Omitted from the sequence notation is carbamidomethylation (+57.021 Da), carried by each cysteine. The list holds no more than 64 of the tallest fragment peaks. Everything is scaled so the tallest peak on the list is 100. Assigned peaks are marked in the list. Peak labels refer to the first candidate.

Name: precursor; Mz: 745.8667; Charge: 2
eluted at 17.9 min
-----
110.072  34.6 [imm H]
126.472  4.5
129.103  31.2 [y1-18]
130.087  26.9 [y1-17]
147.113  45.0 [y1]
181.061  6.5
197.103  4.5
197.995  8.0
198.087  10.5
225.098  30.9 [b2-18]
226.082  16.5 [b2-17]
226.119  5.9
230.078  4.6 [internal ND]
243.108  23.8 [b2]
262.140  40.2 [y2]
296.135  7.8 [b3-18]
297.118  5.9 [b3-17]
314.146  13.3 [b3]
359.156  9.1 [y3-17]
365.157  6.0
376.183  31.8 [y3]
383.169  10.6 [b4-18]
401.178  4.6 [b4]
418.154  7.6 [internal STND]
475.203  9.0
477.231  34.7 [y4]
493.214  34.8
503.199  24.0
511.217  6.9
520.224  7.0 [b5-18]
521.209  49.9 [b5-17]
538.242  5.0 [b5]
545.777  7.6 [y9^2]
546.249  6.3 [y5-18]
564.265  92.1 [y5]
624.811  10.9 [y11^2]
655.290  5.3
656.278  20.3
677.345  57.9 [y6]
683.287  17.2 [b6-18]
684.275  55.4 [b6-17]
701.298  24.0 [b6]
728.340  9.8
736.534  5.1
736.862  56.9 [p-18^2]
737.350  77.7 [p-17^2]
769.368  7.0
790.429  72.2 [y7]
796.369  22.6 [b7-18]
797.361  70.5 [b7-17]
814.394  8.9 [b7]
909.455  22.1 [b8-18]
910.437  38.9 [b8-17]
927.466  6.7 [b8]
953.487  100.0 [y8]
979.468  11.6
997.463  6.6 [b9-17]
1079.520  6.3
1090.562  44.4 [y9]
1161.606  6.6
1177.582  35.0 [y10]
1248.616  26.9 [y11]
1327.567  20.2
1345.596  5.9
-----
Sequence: QNASHYLLSTNDK (high)
Modified residues: none
Chemical formula: C63H99N19O23
Calculated monoisotopic mass: 1489.7161 Da
Explained intensity: 86%
Protein's organism: Sordaria macrospora
Neutral mass: 1489.719 Da
Residues whose order the peaks leave open: Q1-N2

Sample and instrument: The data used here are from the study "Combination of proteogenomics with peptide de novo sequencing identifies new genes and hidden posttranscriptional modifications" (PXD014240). Derived from Sordaria macrospora. Sample conditions: strain: R19027 (wild type); genotype: wild type; genome: PRJNA391581; material: mycelium; time: 7 days; medium: BMM liquid medium; method: trypsin digestion, pH 8. The protein sample was treated with trypsin for digestion.